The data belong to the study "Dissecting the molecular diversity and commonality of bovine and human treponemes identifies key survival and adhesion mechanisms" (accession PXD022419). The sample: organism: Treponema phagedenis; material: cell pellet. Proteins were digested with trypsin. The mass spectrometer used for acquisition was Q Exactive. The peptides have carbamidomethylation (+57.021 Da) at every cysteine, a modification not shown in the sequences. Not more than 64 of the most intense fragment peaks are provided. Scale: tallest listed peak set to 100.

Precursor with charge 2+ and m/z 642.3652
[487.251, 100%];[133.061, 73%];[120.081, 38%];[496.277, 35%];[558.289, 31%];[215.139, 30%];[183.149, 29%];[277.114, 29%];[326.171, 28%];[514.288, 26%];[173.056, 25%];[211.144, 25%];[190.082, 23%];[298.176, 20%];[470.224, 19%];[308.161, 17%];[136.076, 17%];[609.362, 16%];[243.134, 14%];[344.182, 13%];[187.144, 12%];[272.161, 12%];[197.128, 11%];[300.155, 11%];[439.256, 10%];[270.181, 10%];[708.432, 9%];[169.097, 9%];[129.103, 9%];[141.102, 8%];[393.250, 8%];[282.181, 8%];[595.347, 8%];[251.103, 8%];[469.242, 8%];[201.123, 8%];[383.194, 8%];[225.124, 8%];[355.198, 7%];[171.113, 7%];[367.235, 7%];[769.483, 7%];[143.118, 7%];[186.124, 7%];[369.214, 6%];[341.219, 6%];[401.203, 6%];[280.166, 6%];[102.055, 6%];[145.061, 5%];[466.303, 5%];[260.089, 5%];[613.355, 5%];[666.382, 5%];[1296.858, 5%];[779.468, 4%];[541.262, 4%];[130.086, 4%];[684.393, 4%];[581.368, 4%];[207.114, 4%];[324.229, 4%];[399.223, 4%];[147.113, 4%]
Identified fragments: 133.061 (y1) | 190.082 (y2) | 277.114 (y3) | 487.251 (y5) | 558.289 (y6) | 243.134 (b2) | 344.182 (b3) | 514.288 (b5) | 173.056 (y2-NH3) | 260.089 (y3-NH3) | 469.242 (y5-H2O) | 470.224 (y5-NH3) | 541.262 (y6-NH3) | 225.124 (b2-H2O) | 326.171 (b3-H2O) | 439.256 (b4-H2O) | 496.277 (b5-H2O) | 609.362 (b6-H2O) | 708.432 (b7-H2O) | 779.468 (b8-H2O) | 102.055 (a1) | 215.139 (a2) | 141.102 (internal-AP-CO) | 143.118 (internal-IG-CO) | 145.061 (internal-SG) | 169.097 (internal-AP) | 171.113 (internal-IG) | 183.149 (internal-PL-CO) | 201.123 (internal-LS) | 211.144 (internal-PL) | 270.181 (internal-GIV) | 272.161 (internal-TIG) | 280.166 (internal-PLS-H2O) | 282.181 (internal-APL) | 298.176 (internal-PLS) | 341.219 (internal-GIVA) | 355.198 (internal-PLSG) | 369.214 (internal-APLS)
Top candidate: EITIGIVAPLSGN (very high)
Chemical formula: C57H98N14O19
Monoisotopic mass: 1282.7133 Da
Error: +2.0 ppm
Matched intensity: 76%
Bonds covered: 8 of 12
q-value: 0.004
Observed mass: 1282.716 Da